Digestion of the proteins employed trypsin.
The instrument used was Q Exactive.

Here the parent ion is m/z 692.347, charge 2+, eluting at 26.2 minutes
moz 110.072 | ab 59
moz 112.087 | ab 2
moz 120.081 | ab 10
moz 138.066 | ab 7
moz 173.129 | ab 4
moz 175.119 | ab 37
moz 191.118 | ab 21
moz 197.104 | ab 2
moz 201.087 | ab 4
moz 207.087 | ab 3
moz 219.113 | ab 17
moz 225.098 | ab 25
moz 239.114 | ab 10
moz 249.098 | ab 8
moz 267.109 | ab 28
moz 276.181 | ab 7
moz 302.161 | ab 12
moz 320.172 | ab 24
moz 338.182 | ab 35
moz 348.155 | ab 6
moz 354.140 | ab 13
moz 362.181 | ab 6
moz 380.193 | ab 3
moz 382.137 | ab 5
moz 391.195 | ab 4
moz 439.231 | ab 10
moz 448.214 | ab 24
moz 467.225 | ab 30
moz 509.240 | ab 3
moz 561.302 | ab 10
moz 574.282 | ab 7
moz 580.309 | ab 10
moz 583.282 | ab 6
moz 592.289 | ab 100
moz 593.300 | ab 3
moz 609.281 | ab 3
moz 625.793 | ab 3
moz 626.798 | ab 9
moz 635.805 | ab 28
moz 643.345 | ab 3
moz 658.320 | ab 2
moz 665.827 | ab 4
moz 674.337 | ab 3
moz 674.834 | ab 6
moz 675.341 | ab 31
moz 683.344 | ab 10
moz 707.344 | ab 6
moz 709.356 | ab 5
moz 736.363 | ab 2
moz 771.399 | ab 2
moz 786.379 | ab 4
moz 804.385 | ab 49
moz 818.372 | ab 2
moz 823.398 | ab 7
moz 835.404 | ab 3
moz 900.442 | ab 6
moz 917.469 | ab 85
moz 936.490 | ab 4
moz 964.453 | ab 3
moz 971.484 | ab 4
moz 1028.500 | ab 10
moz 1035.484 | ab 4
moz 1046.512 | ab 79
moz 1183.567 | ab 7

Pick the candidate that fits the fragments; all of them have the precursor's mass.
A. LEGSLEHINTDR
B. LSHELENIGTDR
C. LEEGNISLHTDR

It is B, LSHELENIGTDR. Count of matched b and y ions: 3 for A, 17 for B and 3 for C.

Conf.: high, 99%
Marked peaks: 110.07 -> H immonium | 112.09 -> R-NH3 immonium | 173.13 -> a2 | 175.12 -> y1 | 197.10 -> internal SH-CO | 207.09 -> internal SH-H2O | 225.10 -> internal SH | 239.11 -> internal HE-CO | 249.10 -> internal HE-H2O | 267.11 -> internal HE | 320.17 -> b3-H2O | 338.18 -> b3 | 354.14 -> internal SHE | 362.18 -> internal HEL-H2O | 380.19 -> internal HEL | 391.20 -> y3 | 439.23 -> a4 | 448.21 -> y4 | 467.23 -> b4 | 561.30 -> y5 | 580.31 -> b5 | 583.28 -> y10-H2O 2+ | 592.29 -> y10 2+ | 626.80 -> y11-H2O 2+ | 635.81 -> y11 2+ | 658.32 -> y6-NH3 | 675.34 -> y6 | 683.34 -> precursor-H2O 2+ | 709.36 -> b6 | 786.38 -> y7-H2O | 804.39 -> y7 | 823.40 -> b7 | 900.44 -> y8-NH3 | 917.47 -> y8 | 936.49 -> b8 | 1028.50 -> y9-H2O | 1046.51 -> y9 | 1183.57 -> y10